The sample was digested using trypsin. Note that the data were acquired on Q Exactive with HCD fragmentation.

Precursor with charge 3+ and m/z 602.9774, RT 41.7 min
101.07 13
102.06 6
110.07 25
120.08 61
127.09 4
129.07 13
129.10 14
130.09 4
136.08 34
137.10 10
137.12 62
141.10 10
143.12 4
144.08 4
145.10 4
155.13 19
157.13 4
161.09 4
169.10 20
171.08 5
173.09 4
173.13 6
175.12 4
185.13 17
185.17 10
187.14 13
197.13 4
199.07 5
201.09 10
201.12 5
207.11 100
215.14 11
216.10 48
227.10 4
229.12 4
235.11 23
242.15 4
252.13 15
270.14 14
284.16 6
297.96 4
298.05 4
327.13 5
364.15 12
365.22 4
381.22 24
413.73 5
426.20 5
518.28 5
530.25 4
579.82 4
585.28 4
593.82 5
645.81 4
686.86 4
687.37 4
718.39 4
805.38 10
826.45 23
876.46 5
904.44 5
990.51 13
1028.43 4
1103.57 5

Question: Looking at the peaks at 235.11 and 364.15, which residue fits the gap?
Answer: Taking the difference yields 129.04, in agreement with glutamate (E), residue mass 129.04.

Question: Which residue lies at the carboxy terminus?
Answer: Lysine, i.e. K.

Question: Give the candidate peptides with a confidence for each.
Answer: SFEAPATINSASLHPEK[Label:13C(6)15N(2)]
Chance of being right: 99%

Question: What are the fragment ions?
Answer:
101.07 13 ?
102.06 6 immonium E
110.07 25 immonium H
120.08 61 immonium F
127.09 4 ?
129.07 13 ?
129.10 14 ?
130.09 4 ?
136.08 34 ?
137.10 10 ?
137.12 62 y1-H2O
141.10 10 ?
143.12 4 ?
144.08 4 ?
145.10 4 ?
155.13 19 y1
157.13 4 ?
161.09 4 ?
169.10 20 ?
171.08 5 ?
173.09 4 ?
173.13 6 ?
175.12 4 ?
185.13 17 ?
185.17 10 ?
187.14 13 ?
197.13 4 ?
199.07 5 ?
201.09 10 ?
201.12 5 ?
207.11 100 a2
215.14 11 ?
216.10 48 ?
227.10 4 ?
229.12 4 ?
235.11 23 b2
242.15 4 ?
252.13 15 int. PAT-H2O
270.14 14 int. PAT
284.16 6 ?
297.96 4 ?
298.05 4 ?
327.13 5 ?
364.15 12 b3
365.22 4 ?
381.22 24 y3
413.73 5 ?
426.20 5 ?
518.28 5 y4
530.25 4 ?
579.82 4 ?
585.28 4 ?
593.82 5 y11-H2O 2+
645.81 4 ?
686.86 4 y13 2+
687.37 4 y13 2+ 13C
718.39 4 y6
805.38 10 ?
826.45 23 ?
876.46 5 y8
904.44 5 ?
990.51 13 y9
1028.43 4 ?
1103.57 5 ?

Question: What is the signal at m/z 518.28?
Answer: The signal at m/z 518.28 is annotated y4: the last 4 residues (HPEK), charge 1+.

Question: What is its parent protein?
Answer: Serine-threonine kinase receptor-associated protein (STRAP, Q9Y3F4, Homo sapiens), residues 219 to 235.

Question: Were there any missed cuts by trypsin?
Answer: Count: 0.